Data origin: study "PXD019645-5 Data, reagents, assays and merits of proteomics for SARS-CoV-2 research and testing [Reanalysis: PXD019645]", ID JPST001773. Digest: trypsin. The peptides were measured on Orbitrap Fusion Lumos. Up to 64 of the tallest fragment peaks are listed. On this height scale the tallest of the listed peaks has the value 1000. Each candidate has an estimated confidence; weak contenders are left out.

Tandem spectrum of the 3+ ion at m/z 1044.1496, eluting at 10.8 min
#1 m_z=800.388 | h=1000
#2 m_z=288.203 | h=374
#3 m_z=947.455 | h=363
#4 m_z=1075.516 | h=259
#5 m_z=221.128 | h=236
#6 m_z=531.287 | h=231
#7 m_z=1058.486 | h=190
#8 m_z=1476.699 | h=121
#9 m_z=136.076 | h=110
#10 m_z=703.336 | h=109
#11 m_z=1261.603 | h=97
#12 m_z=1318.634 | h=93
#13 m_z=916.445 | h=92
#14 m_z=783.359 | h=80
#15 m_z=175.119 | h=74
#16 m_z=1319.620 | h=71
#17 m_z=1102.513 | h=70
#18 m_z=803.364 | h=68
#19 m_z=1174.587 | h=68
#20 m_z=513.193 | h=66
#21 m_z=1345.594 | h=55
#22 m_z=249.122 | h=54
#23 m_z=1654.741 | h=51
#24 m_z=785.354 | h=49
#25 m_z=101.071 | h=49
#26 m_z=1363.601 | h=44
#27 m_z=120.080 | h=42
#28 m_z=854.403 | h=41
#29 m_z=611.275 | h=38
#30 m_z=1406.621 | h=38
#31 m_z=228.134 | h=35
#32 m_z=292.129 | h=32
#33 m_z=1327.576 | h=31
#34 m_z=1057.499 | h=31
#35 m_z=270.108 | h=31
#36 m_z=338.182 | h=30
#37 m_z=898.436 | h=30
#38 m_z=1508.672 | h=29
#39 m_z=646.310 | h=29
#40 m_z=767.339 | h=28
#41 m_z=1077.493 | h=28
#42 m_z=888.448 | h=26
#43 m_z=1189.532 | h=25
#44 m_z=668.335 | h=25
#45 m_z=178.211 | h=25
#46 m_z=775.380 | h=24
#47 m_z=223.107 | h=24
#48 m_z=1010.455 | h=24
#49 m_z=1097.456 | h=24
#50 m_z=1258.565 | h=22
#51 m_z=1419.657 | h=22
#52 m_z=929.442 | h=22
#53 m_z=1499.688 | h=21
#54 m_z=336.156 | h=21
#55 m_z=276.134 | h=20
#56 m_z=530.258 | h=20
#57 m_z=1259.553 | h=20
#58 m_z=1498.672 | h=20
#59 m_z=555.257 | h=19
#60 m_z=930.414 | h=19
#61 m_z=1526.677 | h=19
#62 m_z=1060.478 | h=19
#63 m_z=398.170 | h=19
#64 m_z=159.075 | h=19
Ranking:
- TFSGSVSHLGESSSYQGTGSVQFPGDQDLR (0.99)
Mass error: -0.2 ppm | Measured neutral mass: 3129.427 Da
Labelled peaks:
175.119 → y1+
288.203 → y2+
531.287 → y4+
646.310 → y5+
703.336 → y6+
800.388 → y7+
947.455 → y8+
1075.516 → y9+
1174.587 → y10+
1261.603 → y11+
1318.634 → y12+
1476.699 → y14+
249.122 → b2+
336.156 → b3+
803.364 → b8+
916.445 → b9+
1102.513 → b11+
1189.532 → b12+
1363.601 → b14+
1526.677 → b15+
1654.741 → b16+
783.359 → y7-NH3+
929.442 → y8-H2O+
930.414 → y8-NH3+
1057.499 → y9-H2O+
1058.486 → y9-NH3+
785.354 → b8-H2O+
898.436 → b9-H2O+
1258.565 → b13-H2O+
1345.594 → b14-H2O+
1508.672 → b15-H2O+
221.128 → a2+
1498.672 → a15+
159.075 → internal-GT
228.134 → internal-VQ
270.108 → internal-PGD
276.134 → internal-QF
292.129 → internal-YQ
338.182 → internal-SHL
513.193 → internal-PGDQD
101.071 → imm(Q)
120.080 → imm(F)
136.076 → imm(Y)
1499.688 → a15+ iso1